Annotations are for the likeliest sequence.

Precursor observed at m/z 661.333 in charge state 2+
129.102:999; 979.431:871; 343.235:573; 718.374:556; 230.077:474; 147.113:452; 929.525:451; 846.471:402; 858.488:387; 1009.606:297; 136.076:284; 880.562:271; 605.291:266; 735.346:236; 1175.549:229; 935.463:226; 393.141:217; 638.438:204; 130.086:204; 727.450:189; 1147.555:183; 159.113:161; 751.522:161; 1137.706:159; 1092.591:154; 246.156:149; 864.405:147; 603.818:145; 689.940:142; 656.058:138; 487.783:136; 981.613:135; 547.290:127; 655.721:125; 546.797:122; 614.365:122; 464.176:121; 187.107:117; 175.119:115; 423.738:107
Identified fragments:
y1 +K: 147.113
y3 +PV: 343.235
y5 +RD: 614.365
y6 +L: 727.450
y7 +M: 858.488
y8 +A: 929.525
y9 +Y: 1092.591
y9^2+: 546.797
y10^2+ +N: 603.818
b2 +DN: 230.077
b3 +Y: 393.141
b4 +A: 464.176
b7 +MLR: 864.405
b8 +D: 979.431
b10 +PV: 1175.549
y1-H2O: 129.102
y1-NH3: 130.086
a10: 1147.555
immonium Y: 136.076
Leading candidate: DNYAMLRDPVK (prob. 0.99)
Modified residues: none; Explained intensity: 60%; Backbone bonds with an ion: 9 of 10; Source protein: Transcription termination factor Rho (rho, B2UR37); Position in protein: 119-129; Taxon: Akkermansia muciniphila
Another precursor seems to contribute: ARVVVLLEEKKLTEEAR, charge 3, m/z 661.73; its peaks: y1 175.119, y2 246.156, y5 605.291, b6 638.438, y6 718.374, b7 751.522, y7 846.471, b8 880.562, b9 1009.606, b10 1137.706

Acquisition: The sample under study is from Akkermansia muciniphila ATCC BAA-835. The study examines how the gut bacterium Akkermansia muciniphila MucT adapts at the proteome level to dietary proanthocyanidins, with attention to iron acquisition and xenosiderophore uptake. Cultures were grown in basal medium with cranberry PACs, grape skin PACs, urolithin A or a vehicle control, in triplicate, and harvested after 12 and 21 hours. Sample details: strain: MucT (ATCC BAA-835); material: cells; medium: basal medium; treatment: vehicle control; time: 12 h. Digestion of the proteins employed trypsin. These are HCD spectra acquired on Orbitrap Exploris 480.